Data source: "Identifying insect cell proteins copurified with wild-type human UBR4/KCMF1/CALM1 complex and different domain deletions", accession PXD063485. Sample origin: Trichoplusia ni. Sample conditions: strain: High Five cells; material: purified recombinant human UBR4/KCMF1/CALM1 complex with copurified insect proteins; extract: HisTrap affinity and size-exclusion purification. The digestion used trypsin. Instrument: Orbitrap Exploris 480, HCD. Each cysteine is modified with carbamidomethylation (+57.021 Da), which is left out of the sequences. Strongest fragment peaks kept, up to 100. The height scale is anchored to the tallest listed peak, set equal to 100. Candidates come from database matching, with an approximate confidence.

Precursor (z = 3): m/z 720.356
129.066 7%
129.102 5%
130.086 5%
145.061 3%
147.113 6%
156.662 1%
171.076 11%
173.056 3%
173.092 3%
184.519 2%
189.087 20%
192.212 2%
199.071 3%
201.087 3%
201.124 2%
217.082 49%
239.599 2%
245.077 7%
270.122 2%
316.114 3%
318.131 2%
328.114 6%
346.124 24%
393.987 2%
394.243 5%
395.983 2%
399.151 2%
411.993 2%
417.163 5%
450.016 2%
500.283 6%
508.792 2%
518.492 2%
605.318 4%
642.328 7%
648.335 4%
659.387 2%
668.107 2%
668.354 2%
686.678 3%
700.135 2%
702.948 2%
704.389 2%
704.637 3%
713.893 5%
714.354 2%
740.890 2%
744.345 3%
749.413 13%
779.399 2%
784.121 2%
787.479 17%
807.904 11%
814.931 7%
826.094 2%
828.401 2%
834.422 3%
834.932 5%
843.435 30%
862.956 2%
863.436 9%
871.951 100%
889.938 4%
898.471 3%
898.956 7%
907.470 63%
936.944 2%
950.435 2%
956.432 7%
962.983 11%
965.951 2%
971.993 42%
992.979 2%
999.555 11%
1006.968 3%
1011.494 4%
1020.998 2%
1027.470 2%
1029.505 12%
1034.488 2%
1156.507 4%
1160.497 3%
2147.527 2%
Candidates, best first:
1) TDEAGGMAARAEPDAQRTALK [99%]
PTMs: none
Formula: C87H147N29O33S
Calculated mass: 2158.0437 Da
Bond coverage: 12 of 20
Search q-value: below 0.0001
From protein: Zinc finger protein 608-like isoform X1 (LOC113505134, A0A7E5WT87)
Residues: 50-70
Species: Trichoplusia ni
Fragment annotation: 129.066 = int(AG); 129.102 = y1-H2O; 130.086 = y1-NH3; 147.113 = y1; 173.092 = int(TA); 189.087 = a2; 199.071 = b2-H2O; 201.087 = int(EA); 217.082 = b2; 245.077 = int(DE); 316.114 = int(DEA); 318.131 = a3; 328.114 = b3-H2O; 346.124 = b3; 394.243 = y7^2+; 399.151 = b4-H2O; 417.163 = b4; 500.283 = y9^2+; 605.318 = y18^3+; 648.335 = y19^3+; 713.893 = y13^2+; 714.354 = precursor-H2O^3+; 740.890 = y14-NH3^2+; 749.413 = y14^2+; 787.479 = y7; 814.931 = y15^2+; 834.932 = y16-NH3^2+; 843.435 = y16^2+; 863.436 = y17-NH3^2+; 871.951 = y17^2+; 898.471 = y18-H2O^2+; 898.956 = y18-NH3^2+; 907.470 = y18^2+; 950.435 = b19^2+; 962.983 = y19-H2O^2+; 971.993 = y19^2+; 999.555 = y9; 1006.968 = b20^2+; 1020.998 = y20-NH3^2+; 1029.505 = y20^2+; 1160.497 = b12